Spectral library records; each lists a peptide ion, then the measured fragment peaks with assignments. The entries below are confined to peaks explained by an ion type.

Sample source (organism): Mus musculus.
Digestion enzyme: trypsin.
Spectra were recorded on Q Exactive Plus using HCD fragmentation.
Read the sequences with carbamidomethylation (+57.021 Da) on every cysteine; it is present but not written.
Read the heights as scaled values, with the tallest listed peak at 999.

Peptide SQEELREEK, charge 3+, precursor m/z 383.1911
[84.0452,246] immonium E-H2O
[84.0815,999] immonium K-NH3
[86.0972,277] immonium L/I
[101.0716,72] immonium Q
[102.0556,271] immonium E
[129.1026,909] y1-H2O
[130.0867,469] y1-NH3
[147.1131,563] y1
[216.0985,157] b2
[258.1455,238] y2-H2O
[276.1555,148] y2
[337.6959,81] y5^2+
[457.7333,173] y7-H2O^2+
[466.7398,111] y7^2+
[522.2527,314] y8-NH3^2+
[528.2773,96] int(EELR)
[674.3852,100] y5
Conf.: 0.99